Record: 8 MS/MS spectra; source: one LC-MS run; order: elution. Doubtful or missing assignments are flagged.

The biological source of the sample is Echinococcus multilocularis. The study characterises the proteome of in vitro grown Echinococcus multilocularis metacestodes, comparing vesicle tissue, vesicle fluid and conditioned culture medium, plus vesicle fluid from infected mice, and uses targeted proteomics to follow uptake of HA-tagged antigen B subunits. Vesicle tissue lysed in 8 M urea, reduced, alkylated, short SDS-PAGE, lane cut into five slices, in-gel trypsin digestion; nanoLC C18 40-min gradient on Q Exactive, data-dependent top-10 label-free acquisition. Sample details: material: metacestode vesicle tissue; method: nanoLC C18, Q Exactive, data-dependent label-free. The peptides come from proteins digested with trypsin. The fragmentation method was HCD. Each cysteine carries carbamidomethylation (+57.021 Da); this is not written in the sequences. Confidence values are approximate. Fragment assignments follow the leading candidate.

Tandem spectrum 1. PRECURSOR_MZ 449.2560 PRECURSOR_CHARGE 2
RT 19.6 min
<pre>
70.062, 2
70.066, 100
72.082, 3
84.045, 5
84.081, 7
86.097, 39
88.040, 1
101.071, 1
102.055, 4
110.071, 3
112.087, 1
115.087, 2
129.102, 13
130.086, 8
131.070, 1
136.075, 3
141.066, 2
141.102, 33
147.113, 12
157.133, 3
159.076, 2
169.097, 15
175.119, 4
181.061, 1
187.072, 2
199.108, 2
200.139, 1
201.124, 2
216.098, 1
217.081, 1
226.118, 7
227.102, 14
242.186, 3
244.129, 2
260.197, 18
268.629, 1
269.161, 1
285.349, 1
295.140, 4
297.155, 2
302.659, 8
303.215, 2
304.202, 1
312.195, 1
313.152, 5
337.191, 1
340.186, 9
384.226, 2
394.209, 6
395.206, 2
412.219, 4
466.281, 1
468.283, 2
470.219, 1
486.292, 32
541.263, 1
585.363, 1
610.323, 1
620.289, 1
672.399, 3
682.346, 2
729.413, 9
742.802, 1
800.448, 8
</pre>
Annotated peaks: y1 (147.113); y2 (260.197); y4 (486.292); y5 (585.363); y6 (672.399); y7 (729.413); y8 (800.448); b2 (169.097); b3 (226.118); b4 (313.152); b5 (412.219); y1-18 (129.102); y1-17 (130.086); y2-18 (242.186); y4-18 (468.283); b4-18 (295.140); b5-18 (394.209); a2 (141.102); a5 (384.226); internal PE-28 (199.108); internal AGS (216.098); internal PE (227.102); internal GSV (244.129); internal PEI (340.186); imm P (70.066); imm V (72.082); imm E-18 (84.045); imm K-17 (84.081); imm L/I (86.097); imm E (102.055)
Candidate peptides:
1) PAGSVPEIK (prob. 0.90)
Elemental formula: C40H68N10O13; Monoisotopic mass: 896.4967 Da; Stretches of unproven order: P6-E7

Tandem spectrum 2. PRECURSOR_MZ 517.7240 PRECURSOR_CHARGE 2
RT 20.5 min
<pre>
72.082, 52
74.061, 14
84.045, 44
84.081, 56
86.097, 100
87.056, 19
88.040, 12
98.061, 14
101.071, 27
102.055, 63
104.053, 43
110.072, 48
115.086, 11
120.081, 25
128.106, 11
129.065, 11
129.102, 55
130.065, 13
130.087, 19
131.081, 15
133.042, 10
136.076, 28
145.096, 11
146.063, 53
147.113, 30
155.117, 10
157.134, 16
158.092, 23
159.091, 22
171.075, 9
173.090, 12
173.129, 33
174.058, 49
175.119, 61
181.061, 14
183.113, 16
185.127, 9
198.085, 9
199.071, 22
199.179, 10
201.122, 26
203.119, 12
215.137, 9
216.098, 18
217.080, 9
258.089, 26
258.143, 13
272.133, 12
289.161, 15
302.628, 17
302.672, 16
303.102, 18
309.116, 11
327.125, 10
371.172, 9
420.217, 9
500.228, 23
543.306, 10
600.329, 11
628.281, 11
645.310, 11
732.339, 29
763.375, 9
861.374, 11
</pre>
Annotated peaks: nothing assigned
Candidate peptides: no peptide assigned

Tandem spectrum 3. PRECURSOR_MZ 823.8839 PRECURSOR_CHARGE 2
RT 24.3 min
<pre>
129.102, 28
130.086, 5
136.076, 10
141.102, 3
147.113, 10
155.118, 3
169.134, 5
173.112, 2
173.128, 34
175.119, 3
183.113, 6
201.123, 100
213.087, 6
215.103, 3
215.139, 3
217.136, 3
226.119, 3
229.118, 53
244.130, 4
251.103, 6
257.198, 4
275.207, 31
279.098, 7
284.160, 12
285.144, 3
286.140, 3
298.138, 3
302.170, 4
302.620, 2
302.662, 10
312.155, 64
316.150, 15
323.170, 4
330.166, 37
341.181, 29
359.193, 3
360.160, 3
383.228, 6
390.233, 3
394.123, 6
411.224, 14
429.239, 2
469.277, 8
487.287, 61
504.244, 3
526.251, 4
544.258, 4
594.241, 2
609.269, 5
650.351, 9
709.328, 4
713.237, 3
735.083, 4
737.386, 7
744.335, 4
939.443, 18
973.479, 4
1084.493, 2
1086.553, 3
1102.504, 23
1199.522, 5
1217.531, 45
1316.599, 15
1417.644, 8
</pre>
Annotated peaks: nothing assigned
Candidate peptides: unidentified

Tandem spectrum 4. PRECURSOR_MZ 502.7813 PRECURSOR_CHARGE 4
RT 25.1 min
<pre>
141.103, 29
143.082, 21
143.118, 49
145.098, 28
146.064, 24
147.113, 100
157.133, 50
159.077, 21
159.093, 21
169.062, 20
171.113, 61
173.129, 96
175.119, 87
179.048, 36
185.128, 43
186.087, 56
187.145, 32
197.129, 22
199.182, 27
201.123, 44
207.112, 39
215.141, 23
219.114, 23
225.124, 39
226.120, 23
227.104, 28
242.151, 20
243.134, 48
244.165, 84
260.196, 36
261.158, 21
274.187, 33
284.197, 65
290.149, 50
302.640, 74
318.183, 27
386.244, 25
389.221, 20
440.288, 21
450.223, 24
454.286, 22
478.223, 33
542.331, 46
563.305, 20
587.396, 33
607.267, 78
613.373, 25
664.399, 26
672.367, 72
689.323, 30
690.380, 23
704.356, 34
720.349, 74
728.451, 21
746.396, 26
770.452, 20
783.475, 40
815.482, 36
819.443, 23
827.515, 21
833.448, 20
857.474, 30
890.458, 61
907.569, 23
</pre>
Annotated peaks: nothing assigned
Candidate peptides: unidentified

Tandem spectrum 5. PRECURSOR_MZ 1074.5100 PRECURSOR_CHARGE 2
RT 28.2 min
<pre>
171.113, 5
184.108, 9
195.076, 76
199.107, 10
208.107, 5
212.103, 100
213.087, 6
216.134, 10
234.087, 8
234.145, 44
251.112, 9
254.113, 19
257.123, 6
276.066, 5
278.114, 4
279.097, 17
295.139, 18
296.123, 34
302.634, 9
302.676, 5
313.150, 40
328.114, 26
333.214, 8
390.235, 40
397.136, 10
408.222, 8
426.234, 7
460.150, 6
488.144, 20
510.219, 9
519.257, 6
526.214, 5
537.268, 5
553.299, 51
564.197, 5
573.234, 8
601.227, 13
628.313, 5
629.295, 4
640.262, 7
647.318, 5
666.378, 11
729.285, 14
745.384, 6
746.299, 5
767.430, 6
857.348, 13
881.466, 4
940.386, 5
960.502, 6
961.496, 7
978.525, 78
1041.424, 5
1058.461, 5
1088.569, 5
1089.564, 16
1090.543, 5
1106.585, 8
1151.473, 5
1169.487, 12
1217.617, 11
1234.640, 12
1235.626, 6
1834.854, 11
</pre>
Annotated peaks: nothing assigned
Candidate peptides: not identified
Part of the spectrum fits: NPTPDDCIQQPNTIYGVSK [z=2] - b2 (212.103); y2 (234.145); b3 (313.150); y3 (333.214); y4 (390.235); y5 (553.299); b6 (640.262); y6 (666.378); y7 (767.430); y9 (978.525); b9 (1041.424); y10 (1106.585); b10 (1169.487); y11 (1234.640); y16 (1834.854)

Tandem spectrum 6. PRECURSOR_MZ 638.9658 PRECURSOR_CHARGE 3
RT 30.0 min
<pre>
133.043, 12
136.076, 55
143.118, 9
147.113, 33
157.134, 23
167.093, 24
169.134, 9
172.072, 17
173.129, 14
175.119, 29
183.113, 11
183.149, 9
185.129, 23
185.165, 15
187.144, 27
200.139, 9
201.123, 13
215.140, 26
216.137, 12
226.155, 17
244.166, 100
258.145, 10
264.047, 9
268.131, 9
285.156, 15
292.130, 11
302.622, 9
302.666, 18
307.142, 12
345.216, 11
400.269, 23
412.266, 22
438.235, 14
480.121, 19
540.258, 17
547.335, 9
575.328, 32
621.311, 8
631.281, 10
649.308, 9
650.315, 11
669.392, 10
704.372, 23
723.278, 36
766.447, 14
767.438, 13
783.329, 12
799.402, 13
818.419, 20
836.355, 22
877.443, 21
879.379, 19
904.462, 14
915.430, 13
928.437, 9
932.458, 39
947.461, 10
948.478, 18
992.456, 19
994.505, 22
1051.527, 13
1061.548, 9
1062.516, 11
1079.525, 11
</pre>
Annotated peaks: nothing assigned
Candidate peptides: no peptide assigned

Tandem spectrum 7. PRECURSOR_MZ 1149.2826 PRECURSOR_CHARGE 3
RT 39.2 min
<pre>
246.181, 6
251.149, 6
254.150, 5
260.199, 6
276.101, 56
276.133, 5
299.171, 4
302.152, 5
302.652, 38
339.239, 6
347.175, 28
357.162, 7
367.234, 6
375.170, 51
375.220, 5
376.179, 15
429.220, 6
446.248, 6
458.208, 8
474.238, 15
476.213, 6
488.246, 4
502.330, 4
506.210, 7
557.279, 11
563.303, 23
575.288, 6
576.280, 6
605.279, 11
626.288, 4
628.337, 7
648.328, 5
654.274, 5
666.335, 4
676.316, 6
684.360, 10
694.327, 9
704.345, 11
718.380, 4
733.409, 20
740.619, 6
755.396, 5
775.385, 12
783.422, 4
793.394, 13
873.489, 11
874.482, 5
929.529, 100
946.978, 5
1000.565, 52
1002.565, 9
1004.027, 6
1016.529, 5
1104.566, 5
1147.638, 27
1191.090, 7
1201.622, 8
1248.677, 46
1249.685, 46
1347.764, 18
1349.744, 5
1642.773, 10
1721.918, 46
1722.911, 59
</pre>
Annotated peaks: nothing assigned
Candidate peptides: not identified

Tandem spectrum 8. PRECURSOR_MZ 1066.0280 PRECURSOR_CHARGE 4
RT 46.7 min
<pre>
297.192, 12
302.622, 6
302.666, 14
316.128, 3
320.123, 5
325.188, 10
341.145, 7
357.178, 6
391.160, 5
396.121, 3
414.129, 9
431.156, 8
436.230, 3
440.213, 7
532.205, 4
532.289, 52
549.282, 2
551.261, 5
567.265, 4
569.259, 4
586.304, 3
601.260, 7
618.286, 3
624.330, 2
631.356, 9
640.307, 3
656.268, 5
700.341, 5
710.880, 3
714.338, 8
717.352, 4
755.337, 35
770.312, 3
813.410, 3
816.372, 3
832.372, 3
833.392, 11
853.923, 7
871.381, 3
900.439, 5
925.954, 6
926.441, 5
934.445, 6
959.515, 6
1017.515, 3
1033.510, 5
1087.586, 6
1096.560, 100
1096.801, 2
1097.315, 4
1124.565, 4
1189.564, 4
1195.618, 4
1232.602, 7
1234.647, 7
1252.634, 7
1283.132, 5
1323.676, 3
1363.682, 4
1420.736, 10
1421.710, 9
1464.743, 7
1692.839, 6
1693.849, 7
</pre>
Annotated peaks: nothing assigned
Candidate peptides: unidentified